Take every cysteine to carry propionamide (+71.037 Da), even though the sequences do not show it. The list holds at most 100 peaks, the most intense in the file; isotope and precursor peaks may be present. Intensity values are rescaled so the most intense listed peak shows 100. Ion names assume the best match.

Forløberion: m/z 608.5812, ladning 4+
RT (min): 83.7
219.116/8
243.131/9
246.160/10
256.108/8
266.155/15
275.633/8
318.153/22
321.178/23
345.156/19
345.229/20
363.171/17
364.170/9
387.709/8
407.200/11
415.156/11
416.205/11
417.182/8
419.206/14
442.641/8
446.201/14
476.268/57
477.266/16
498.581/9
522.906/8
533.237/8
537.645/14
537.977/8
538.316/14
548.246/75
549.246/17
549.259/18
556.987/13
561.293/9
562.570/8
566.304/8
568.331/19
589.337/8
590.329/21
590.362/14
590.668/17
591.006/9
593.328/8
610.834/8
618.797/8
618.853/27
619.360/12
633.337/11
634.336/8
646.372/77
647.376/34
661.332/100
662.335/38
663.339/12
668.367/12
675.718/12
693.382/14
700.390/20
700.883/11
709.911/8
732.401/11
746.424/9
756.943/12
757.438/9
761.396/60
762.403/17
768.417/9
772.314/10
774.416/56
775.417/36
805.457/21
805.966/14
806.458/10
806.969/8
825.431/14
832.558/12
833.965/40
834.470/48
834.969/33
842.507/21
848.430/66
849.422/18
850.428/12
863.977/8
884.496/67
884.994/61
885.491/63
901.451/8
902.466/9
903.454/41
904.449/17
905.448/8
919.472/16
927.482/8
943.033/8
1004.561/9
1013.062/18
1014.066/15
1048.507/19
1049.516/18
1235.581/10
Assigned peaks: 321.178 y3 +SSK, 842.507 y8, 568.331 y10²⁺ +HR, 618.853 y11²⁺ +T, 700.390 y12²⁺ +Y, 756.943 y13²⁺ +L, 805.457 y14²⁺ +P, 833.965 y15²⁺ +G, 884.496 y16²⁺ +T, 1013.062 y19²⁺ +GSI, 675.718 y19³⁺, 407.200 b4, 919.472 b10, 1004.561 y19-NH3²⁺, 446.201 b5-H2O, 533.237 b6-H2O, 901.451 b10-H2O, 768.417 internal-PLYTHR, 619.360 y11²⁺ M+1, 757.438 y13²⁺ M+1, 834.470 y15²⁺ M+1, 834.969 y15²⁺ M+2, 884.994 y16²⁺ M+1, 885.491 y16²⁺ M+2
Possible identities: {"STFAGSITGPLYTHRPPITISSK": 0.90}
Modifications: none; Calculated monoisotopic mass: 2430.2907 Da; Matched intensity: 29%; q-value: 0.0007; Taxon: Homo sapiens; Measured neutral mass: 2430.296 Da; Order not shown by the fragments: S1-A4, G5-I7, H14-R15, P16-I20, S21-K23

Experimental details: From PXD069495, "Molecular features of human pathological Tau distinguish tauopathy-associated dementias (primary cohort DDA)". Organism(s): Homo sapiens. Conditions of this sample: material: cerebral cortex; clinical group: Alzheimer disease; extract: sarkosyl-insoluble fraction. Proteolysis: trypsin. The mass spectrometer used for acquisition was timsTOF Pro.